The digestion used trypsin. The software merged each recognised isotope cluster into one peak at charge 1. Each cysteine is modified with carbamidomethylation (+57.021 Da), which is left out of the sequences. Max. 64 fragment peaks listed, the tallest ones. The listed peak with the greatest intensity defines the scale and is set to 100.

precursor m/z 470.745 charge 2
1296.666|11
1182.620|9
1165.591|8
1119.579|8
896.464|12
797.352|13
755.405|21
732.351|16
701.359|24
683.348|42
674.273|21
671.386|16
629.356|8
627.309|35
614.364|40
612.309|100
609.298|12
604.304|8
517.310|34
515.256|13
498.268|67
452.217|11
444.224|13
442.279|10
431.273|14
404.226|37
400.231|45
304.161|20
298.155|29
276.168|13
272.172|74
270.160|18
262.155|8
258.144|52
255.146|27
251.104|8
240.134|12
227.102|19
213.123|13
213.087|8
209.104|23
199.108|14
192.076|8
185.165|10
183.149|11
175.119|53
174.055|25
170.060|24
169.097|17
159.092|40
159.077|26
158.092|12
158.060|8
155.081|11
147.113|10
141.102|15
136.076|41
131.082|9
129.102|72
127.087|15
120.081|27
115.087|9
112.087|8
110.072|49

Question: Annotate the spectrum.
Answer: y1 +R 175.12, y2 +P 272.17, y4 +GA 400.23, y5 +D 515.26, y6 +P 612.31, y7 +A 683.35, b2 +TG 159.08, b3 +V 258.14, y1-NH3 158.09, y2-NH3 255.15, b3-H2O 240.13, a2 131.08, immonium R-NH3 112.09

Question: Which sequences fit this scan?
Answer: TGVAPDGAPR
Certainty: 99%

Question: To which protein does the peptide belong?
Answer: Ribosome biogenesis protein SPATA5 (LOC118281689, A0A9R0DKE1, Spodoptera frugiperda), residues 56 to 65 (other genes whose proteins hold it: 1).

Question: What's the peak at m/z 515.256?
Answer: At m/z 515.256: y5, corresponding to the last 5 residues (DGAPR), charge 1+.

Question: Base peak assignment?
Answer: m/z: 612.309 | Ion: y6 | Description: the last 6 residues (PDGAPR), charge 1+